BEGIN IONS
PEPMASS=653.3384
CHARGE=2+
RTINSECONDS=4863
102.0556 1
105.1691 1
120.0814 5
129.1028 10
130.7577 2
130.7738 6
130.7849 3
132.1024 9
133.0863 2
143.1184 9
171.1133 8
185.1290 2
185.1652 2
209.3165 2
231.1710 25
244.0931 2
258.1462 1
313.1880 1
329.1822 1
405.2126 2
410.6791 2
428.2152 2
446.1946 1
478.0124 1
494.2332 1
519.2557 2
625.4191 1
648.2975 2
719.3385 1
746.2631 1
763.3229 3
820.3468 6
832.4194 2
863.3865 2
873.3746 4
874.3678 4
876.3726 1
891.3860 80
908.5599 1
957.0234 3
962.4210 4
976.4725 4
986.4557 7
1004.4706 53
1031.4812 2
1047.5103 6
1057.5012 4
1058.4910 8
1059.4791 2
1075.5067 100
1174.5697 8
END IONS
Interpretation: KEFNEDGALAVL
Reliability: high
Modifications: none
Calculated mass: 1304.6612 Da
Mass error: +0.8 ppm
Explained intensity: 88%
Cleavages seen: 10 of 11
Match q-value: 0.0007
Precursor neutral mass: 1304.662 Da
Residues the ladder does not order: K1-E2
Peaks accounted for: y1 = 132.1024; y2 = 231.1710; b2 = 258.1462; b3 = 405.2126; b4 = 519.2557; b5 = 648.2975; b6 = 763.3229; b7 = 820.3468; b7(2+) = 410.6791; b8 = 891.3860; b8(2+) = 446.1946; b9 = 1004.4706; b10 = 1075.5067; b11 = 1174.5697; b8-18 = 873.3746; b8-17 = 874.3678; b9-18 = 986.4557; b9-17(2+) = 494.2332; b10-18 = 1057.5012; b10-17 = 1058.4910; a8 = 863.3865; a9 = 976.4725; a10 = 1047.5103; internal AV-28 = 143.1184; internal AV = 171.1133; internal AL = 185.1290; internal NE = 244.0931; internal GALA = 313.1880; imm E = 102.0556; imm F = 120.0814

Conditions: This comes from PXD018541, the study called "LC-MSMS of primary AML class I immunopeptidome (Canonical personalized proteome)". Species of origin: Homo sapiens. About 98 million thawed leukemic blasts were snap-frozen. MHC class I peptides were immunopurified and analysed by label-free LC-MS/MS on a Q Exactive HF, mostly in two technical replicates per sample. Sample details: material: leukemic blasts; clinical group: acute myeloid leukemia; extract: MHC class I peptides. Digestion enzyme: none used. Measurements were performed with Q Exactive HF as the instrument.